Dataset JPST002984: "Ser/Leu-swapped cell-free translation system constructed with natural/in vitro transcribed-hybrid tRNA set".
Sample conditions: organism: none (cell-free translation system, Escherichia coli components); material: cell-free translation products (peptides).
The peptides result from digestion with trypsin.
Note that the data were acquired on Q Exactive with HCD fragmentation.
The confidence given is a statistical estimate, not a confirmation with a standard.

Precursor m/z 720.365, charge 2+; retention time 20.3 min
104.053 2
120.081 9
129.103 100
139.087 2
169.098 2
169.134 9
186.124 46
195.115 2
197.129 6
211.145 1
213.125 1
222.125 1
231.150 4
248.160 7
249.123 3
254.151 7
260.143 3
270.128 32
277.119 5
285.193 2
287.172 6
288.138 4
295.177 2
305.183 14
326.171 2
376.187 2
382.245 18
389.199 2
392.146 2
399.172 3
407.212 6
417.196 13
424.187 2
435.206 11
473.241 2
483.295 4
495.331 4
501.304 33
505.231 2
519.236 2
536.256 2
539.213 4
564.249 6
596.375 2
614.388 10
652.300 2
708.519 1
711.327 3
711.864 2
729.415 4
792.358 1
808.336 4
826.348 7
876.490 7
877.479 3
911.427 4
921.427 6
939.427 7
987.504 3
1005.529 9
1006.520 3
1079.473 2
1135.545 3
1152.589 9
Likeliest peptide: none found
Precursor neutral mass: 1438.715 Da